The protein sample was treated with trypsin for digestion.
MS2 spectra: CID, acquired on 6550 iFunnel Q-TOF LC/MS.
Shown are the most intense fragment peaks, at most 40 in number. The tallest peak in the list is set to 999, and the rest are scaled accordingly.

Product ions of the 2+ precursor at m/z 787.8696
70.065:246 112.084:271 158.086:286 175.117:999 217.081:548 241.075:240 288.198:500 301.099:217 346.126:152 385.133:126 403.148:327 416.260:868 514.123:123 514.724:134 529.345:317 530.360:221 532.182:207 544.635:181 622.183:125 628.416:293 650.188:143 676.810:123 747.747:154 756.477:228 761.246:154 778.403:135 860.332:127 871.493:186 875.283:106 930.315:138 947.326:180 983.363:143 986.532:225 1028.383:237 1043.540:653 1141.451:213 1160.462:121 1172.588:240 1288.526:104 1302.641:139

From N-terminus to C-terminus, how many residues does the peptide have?
It has 14 residues.

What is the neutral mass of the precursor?
Neutral mass: 1573.725 Da; formula: (m/z − 1.00728) × 2.

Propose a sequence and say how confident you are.
EGSEEGDDQVIQLR (confidence 0.99)

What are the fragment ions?
  175.117 y1
  217.081 int SE
  288.198 y2
  346.126 int SEE
  385.133 b4-H2O
  403.148 b4
  416.260 y3
  529.345 y4
  532.182 b5
  628.416 y5
  756.477 y6
  871.493 y7
  947.326 b9
  986.532 y8
  1028.383 b10-H2O
  1043.540 y9
  1141.451 b11-H2O
  1172.588 y10